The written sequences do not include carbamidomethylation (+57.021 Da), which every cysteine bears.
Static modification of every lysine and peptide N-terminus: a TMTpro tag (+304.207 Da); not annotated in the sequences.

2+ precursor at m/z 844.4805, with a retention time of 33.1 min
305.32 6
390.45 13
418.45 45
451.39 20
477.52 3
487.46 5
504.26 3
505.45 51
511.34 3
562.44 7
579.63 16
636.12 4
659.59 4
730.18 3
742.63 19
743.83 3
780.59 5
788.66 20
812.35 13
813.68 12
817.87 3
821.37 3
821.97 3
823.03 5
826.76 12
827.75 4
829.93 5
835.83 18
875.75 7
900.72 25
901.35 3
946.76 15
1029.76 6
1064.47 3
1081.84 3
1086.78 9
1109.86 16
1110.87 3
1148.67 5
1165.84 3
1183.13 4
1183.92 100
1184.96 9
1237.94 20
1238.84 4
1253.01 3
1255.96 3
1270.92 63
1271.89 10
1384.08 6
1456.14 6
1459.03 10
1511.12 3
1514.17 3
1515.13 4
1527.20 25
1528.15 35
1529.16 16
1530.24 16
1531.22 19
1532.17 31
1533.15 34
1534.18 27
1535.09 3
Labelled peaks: 451.39: y1; 579.63: y2; 742.63: y3; 813.68: y4; 900.72: y5; 1029.76: y6; 1086.78: y7; 1183.92: y8; 1270.92: y9; 636.12: y9++; 418.45: b1; 505.45: b2; 659.59: b4; 788.66: b5; 875.75: b6; 946.76: b7; 1109.86: b8; 1237.94: b9; 562.44: y2-NH3; 1165.84: y8-H2O; 1253.01: y9-H2O; 487.46: b2-H2O; 390.45: a1; 477.52: a2; 1081.84: a8; 835.83: p-H2O++; 1110.87: b8 13C; 1184.96: y8 13C; 1238.84: b9 13C; 1271.89: y9 13C
Likeliest peptide: LSPGESAYQK
Confidence: confident, 99%
Elemental formula: C63[13C]14H124N14[15N]4O23
Calculated mass: 1686.9438 Da
Share of listed intensity explained: 62%
Backbone bonds with an ion: 9 of 9
Observed mass: 1686.946 Da
Order not fixed by the main ion series: none

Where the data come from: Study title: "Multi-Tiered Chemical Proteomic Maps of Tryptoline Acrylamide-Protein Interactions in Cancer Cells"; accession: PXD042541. The sample was taken from Homo sapiens. The study maps protein targets of stereochemically defined, alkyne-tagged tryptoline acrylamide electrophiles (stereoprobes) in human cancer cells. It combines protein-directed and cysteine-directed activity-based protein profiling of compound-treated cells. Each run appears to combine several compound treatments in one multiplexed sample. Sample conditions: strain: Ramos; material: cells. The digesting enzyme was trypsin. Peptide fragmentation: CID. Low-resolution MS/MS; allow 0.5 m/z on fragment masses.